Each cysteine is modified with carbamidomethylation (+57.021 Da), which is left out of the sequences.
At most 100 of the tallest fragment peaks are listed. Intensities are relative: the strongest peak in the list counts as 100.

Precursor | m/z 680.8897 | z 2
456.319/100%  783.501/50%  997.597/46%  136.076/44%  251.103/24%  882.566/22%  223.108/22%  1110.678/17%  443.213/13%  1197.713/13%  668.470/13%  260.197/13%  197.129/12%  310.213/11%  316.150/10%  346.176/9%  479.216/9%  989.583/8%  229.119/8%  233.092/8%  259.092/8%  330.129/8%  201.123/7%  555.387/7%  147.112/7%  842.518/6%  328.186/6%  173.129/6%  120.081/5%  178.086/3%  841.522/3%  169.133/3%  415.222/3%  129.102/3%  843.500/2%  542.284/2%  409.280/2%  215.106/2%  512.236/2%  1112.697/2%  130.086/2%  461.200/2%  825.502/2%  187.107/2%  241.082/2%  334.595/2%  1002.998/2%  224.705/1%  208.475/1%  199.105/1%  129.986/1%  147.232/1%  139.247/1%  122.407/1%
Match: YSLDVDLVPVIK
Conf.: 0.99
PTMs: none
Precursor error: -0.1 ppm
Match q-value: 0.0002
Organism: Trichoplusia ni
Neutral mass: 1359.765 Da
Order taken from the database: P9-V10
Marked peaks: 129.10 [y1-H2O], 130.09 [y1-NH3], 136.08 [immonium Y], 147.11 [y1], 169.13 [internal VP-CO], 173.13 [internal SL-CO], 197.13 [internal VP], 201.12 [internal SL], 223.11 [a2], 229.12 [internal LD], 233.09 [b2-H2O], 251.10 [b2], 260.20 [y2], 310.21 [internal LVP], 316.15 [internal SLD], 328.19 [internal LDV], 330.13 [internal DVD], 346.18 [b3-H2O], 409.28 [internal LVPV], 415.22 [internal SLDV], 443.21 [internal LDVD], 456.32 [y4], 461.20 [b4-H2O], 479.22 [b4], 555.39 [y5], 668.47 [y6], 783.50 [y7], 882.57 [y8], 997.60 [y9], 1110.68 [y10], 1197.71 [y11]

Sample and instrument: Species listed for the study: Spodoptera frugiperda and Trichoplusia ni. The sample: strain: High Five; material: cells; extract: tryptic peptides, high pH reversed-phase prefractionated; method: MaxQuant Andromeda peak list, HCD FTMS. The protease used was trypsin. The software merged each recognised isotope cluster into one peak at charge 1.